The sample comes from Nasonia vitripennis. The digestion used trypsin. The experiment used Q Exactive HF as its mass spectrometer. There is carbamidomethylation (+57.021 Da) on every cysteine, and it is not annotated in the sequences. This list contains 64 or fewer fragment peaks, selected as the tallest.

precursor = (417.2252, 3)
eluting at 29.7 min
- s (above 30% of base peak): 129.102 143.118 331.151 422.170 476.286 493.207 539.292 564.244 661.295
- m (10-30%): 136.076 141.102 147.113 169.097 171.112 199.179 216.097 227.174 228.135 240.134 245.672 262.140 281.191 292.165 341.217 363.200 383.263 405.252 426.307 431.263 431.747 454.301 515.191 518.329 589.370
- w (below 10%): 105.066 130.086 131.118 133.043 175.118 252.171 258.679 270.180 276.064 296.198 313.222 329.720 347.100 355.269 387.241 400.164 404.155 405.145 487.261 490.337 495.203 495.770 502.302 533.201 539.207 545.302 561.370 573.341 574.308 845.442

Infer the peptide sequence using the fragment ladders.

The precursor is at m/z 417.2252, its charge is 3+, and its neutral mass is 1248.654 Da.

y-ion series, C-terminus onward, starting at 19.018 (water plus a proton):
y1 147.113: +128.095 = K
y2 262.140: +115.027 = D
y3 422.170: +160.030 = C(+57.02)
y4 493.207: +71.037 = A
y5 564.244: +71.037 = A
y6 661.295: +97.051 = P
Intact peptide (MH+) less the final y ion: 588.37 = a gap of unknown composition

b ladder as read from the N-terminus, with a proton (1.007) as the base:
b2 292.165: +291.158 = a mass that would fit K + Y
b3 405.252: +113.087 = L/I
b4 518.329: +113.077 = L/I
b5 589.370: +71.041 = A

Sequence with mass gaps: [291.158]LLAPAACDK. L stands for leucine or isoleucine, which have the same mass.

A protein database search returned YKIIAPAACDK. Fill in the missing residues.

291.158 = YK (calculated 291.158)
Peptide mass: 1248.654 Da (calculated).

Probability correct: 99%
Fragment ions: [(129.10, "y1-H2O"), (130.09, "y1-NH3"), (133.04, "imm(C(cam))"), (136.08, "imm(Y)"), (141.10, "int(AP-CO)"), (147.11, "y1"), (169.10, "int(AP)"), (199.18, "int(II-CO)"), (227.17, "int(II)"), (240.13, "int(APA)"), (262.14, "y2"), (276.06, "int(CD)"), (292.17, "b2"), (331.15, "y6^2+"), (347.10, "int(ACD)"), (355.27, "int(KII)"), (387.24, "b3-H2O"), (400.16, "int(PAAC)"), (404.16, "y3-H2O"), (405.15, "y3-NH3"), (405.25, "b3"), (422.17, "y3"), (426.31, "int(KIIA)"), (490.34, "a4"), (493.21, "y4"), (515.19, "int(PAACD)"), (518.33, "b4"), (564.24, "y5"), (589.37, "b5"), (661.30, "y6")]